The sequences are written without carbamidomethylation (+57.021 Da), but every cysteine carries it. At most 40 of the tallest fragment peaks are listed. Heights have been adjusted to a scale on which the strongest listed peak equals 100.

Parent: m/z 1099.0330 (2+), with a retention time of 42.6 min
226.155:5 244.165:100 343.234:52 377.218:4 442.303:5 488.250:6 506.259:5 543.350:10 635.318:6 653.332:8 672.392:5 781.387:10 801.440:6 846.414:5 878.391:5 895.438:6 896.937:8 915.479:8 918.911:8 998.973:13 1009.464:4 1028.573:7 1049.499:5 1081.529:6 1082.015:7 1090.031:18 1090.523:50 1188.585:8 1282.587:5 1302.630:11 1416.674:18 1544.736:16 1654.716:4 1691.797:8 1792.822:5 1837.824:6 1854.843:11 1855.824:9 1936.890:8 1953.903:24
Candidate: VTGFTFQNNCLNEETVVPK [0.99]
PTMs: only the fixed ones
Formula: C96H149N25O32S
Measured neutral mass: 2196.051 Da
Residues whose order the peaks leave open: G3-F4, P18-K19
Assigned peaks:
226.155 5 y(2)-H2O
244.165 100 y(2)
343.234 52 y(3)
377.218 4 unassigned
442.303 5 y(4)
488.250 6 b(5)-H2O
506.259 5 b(5)
543.350 10 y(5)
635.318 6 b(6)-H2O
653.332 8 b(6)
672.392 5 y(6)
781.387 10 b(7)
801.440 6 y(7)
846.414 5 y(14) 2+
878.391 5 b(8)-NH3
895.438 6 b(8)
896.937 8 y(15) 2+
915.479 8 y(8)
918.911 8 unassigned
998.973 13 y(17) 2+
1009.464 4 b(9)
1028.573 7 y(9)
1049.499 5 y(18) 2+
1081.529 6 unassigned
1082.015 7 unassigned
1090.031 18 precursor-H2O 2+
1090.523 50 precursor-NH3 2+
1188.585 8 y(10)
1282.587 5 b(11)
1302.630 11 y(11)
1416.674 18 y(12)
1544.736 16 y(13)
1654.716 4 b(14)
1691.797 8 y(14)
1792.822 5 y(15)
1837.824 6 b(16)-NH3
1854.843 11 b(16)
1855.824 9 unassigned
1936.890 8 b(17)-NH3
1953.903 24 b(17)

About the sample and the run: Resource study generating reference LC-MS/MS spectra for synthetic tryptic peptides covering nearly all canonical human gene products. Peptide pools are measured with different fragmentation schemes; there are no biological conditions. Conditions of this sample: run type: standard. Ions fragmented via HCD. Sample: chemically synthesised peptides.